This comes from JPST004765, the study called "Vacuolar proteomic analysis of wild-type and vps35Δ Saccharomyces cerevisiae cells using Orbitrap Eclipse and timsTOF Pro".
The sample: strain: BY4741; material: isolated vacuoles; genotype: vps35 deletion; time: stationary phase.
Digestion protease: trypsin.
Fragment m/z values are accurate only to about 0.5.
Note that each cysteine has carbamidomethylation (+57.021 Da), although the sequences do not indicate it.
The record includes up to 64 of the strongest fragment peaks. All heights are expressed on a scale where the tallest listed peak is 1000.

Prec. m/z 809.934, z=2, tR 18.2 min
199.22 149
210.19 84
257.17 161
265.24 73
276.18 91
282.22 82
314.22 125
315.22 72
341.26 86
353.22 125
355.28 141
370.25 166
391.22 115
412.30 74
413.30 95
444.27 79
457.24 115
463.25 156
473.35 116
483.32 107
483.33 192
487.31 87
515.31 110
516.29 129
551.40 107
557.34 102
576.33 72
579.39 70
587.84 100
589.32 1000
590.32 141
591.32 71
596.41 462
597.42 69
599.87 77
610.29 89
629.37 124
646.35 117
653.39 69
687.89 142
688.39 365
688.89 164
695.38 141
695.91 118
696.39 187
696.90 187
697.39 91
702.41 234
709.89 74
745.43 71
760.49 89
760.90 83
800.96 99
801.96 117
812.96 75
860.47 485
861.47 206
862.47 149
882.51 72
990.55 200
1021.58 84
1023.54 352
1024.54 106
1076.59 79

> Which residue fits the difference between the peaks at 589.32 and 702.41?
A residue mass of 113.08, that of leucine or isoleucine (L/I), matches the observed gap of 113.09.

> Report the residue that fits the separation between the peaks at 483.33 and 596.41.
The observed gap, 113.08, agrees with the residue mass of leucine or isoleucine (L/I), 113.08.

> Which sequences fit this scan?
LLQQLYGTLPTDEK
Assignment confidence: 0.99

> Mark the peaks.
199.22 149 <a(2)>
210.19 84 <?>
257.17 161 <?>
265.24 73 <?>
276.18 91 <y(2)>
282.22 82 <?>
314.22 125 <?>
315.22 72 <?>
341.26 86 <?>
353.22 125 <?>
355.28 141 <b(3)>
370.25 166 <?>
391.22 115 <y(3)>
412.30 74 <?>
413.30 95 <?>
444.27 79 <?>
457.24 115 <?>
463.25 156 <?>
473.35 116 <?>
483.32 107 <?>
483.33 192 <b(4)>
487.31 87 <?>
515.31 110 <?>
516.29 129 <?>
551.40 107 <?>
557.34 102 <?>
576.33 72 <?>
579.39 70 <b(5)-NH3>
587.84 100 <?>
589.32 1000 <y(5)>
590.32 141 <y(5)+i>
591.32 71 <?>
596.41 462 <b(5)>
597.42 69 <b(5)+i>
599.87 77 <?>
610.29 89 <?>
629.37 124 <?>
646.35 117 <?>
653.39 69 <?>
687.89 142 <?>
688.39 365 <?>
688.89 164 <?>
695.38 141 <?>
695.91 118 <?>
696.39 187 <?>
696.90 187 <y(12)^2>
697.39 91 <?>
702.41 234 <y(6)>
709.89 74 <?>
745.43 71 <?>
760.49 89 <?>
760.90 83 <?>
800.96 99 <precursor-H2O^2>
801.96 117 <?>
812.96 75 <?>
860.47 485 <y(8)>
861.47 206 <y(8)+i>
862.47 149 <?>
882.51 72 <?>
990.55 200 <?>
1021.58 84 <?>
1023.54 352 <y(9)>
1024.54 106 <y(9)+i>
1076.59 79 <?>

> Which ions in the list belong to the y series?
y2, y3, y5, y6, y8, y9 and y12.

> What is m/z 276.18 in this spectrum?
For m/z 276.18, the assignment is y(2): the last 2 residues (EK), charge 1+.

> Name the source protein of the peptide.
Origin recognition complex subunit 4 (ORC4, P54791), residues 56 to 69.